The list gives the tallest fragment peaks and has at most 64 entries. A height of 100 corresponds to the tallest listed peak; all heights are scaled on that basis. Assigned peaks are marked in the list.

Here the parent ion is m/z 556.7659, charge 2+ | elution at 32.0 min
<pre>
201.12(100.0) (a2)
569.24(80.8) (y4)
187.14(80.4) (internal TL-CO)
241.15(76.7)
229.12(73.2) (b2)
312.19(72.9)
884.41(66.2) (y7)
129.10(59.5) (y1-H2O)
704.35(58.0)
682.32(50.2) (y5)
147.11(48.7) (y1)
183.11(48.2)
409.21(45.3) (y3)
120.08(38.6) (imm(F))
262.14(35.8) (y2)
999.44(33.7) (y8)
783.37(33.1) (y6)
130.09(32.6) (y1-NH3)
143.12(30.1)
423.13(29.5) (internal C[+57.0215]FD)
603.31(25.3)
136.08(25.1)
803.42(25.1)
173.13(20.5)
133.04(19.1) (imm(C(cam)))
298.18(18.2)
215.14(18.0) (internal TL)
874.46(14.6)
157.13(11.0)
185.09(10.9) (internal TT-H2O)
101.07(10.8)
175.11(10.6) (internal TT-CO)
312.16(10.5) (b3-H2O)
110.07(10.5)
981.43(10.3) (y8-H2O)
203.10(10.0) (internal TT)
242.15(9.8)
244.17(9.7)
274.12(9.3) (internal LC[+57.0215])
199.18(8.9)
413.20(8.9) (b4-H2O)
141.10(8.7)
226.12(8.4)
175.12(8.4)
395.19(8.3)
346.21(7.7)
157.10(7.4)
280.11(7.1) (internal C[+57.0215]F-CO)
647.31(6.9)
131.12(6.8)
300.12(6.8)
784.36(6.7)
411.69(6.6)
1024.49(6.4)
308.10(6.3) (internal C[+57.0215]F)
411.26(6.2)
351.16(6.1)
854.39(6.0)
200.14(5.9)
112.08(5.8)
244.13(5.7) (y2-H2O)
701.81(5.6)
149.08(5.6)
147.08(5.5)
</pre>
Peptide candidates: {"LDTTLC[+57.0215]FDK": "99%"}
Elemental formula: C48H77N11O17S; Calculated monoisotopic mass: 1111.5220 Da; Precursor error: -4.2 ppm; Bond coverage: 8 of 8; Source protein: Ubiquitin carboxyl-terminal hydrolase 34 (USP34, Q70CQ2); Location: 304-312; Species: Homo sapiens; Stretches of unproven order: none

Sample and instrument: Sample origin: Homo sapiens. Frag. method: HCD.